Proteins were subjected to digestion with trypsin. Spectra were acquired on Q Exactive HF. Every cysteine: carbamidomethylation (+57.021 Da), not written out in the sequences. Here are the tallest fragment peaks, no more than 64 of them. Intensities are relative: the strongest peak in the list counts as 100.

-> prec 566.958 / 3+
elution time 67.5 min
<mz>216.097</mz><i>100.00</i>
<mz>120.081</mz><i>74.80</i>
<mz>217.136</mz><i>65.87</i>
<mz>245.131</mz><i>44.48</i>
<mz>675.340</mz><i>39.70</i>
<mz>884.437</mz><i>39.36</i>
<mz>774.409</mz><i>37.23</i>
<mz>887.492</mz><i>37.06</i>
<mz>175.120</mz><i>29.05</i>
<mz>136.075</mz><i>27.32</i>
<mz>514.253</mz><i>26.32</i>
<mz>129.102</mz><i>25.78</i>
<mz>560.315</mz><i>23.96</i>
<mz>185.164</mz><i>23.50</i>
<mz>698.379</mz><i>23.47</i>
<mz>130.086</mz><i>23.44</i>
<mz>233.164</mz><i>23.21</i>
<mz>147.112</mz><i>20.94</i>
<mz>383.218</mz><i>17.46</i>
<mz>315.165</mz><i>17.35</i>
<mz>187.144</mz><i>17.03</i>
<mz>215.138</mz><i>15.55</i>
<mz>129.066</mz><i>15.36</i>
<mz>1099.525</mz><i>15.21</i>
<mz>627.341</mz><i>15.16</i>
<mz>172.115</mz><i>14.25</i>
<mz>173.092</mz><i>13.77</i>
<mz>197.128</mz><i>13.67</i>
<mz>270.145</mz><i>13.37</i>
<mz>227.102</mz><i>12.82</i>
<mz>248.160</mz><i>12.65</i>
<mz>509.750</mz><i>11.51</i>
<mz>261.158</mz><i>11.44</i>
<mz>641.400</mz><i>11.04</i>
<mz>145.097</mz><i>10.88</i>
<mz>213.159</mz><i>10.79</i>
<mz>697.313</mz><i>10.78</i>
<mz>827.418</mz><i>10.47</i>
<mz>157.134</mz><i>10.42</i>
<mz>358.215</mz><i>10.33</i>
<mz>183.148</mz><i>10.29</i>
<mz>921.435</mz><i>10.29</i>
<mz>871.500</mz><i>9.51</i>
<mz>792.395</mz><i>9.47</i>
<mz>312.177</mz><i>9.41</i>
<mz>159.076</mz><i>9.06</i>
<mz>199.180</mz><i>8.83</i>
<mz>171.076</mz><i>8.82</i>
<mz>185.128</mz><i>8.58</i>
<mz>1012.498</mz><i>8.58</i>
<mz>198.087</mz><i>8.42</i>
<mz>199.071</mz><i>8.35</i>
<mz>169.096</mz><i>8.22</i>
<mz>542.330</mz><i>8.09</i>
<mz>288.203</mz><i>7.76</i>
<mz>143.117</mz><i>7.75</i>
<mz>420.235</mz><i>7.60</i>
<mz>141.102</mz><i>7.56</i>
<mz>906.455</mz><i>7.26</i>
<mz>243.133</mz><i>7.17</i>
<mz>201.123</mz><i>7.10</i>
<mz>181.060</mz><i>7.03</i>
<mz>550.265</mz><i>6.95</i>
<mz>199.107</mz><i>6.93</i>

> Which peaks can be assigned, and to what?
175.120 [y1]; 312.177 [y2]; 383.218 [y3]; 514.253 [y4]; 627.341 [y5]; 698.379 [y6]; 827.418 [y7]; 884.437 [y8]; 1012.498 [y9]; 1099.525 [y10]; 550.265 [y10(2+)]; 216.097 [b2]; 315.165 [b3]; 198.087 [b2-H2O]; 199.071 [b2-NH3]

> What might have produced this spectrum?
TNVLTASQGEAIMAHR 0.99